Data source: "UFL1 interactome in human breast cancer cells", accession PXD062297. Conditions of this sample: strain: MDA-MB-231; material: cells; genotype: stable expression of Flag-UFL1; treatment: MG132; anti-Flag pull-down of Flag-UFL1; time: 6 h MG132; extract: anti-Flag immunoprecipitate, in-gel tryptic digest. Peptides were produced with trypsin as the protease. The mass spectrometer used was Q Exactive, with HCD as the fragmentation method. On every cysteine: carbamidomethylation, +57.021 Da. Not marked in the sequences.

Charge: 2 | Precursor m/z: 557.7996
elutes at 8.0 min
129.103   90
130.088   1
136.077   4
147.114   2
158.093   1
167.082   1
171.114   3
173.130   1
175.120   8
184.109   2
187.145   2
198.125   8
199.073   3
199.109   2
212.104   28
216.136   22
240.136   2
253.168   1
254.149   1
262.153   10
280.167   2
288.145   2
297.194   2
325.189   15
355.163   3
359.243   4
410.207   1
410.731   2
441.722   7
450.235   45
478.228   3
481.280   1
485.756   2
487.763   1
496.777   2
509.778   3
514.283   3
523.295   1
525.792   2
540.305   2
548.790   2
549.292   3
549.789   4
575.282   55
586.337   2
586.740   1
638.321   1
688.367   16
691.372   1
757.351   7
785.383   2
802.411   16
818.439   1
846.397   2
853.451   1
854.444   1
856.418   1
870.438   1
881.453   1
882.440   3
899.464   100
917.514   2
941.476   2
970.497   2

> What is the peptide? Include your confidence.
SKPNLPSESR 0.99

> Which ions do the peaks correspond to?
y1 (175.120); y2 (262.153); y4 (478.228); y5 (575.282); y5^2+ (288.145); y6 (688.367); y7 (802.411); y8 (899.464); y8^2+ (450.235); y9^2+ (514.283); b2 (216.136); b8 (853.451); y1-NH3 (158.093); y7-NH3 (785.383); y8-H2O (881.453); y8-NH3 (882.440); y8-NH3^2+ (441.722); b2-H2O (198.125); b2-NH3 (199.109); b4-NH3 (410.207); b5-NH3 (523.295); precursor-H2O^2+ (548.790); precursor-NH3^2+ (549.292); int PN-CO (184.109); int PN (212.104); int PNL (325.189); int PNLPSE (638.321); precursor-NH3^2+ iso1 (549.789)

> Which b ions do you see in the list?
b2 and b8.

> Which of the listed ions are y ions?
y1, y2, y4, y5, y6, y7, y8 and y9.

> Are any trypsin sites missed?
It has none.

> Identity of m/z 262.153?
Identity of m/z 262.153: y2 - the last 2 residues (SR), charge 1+.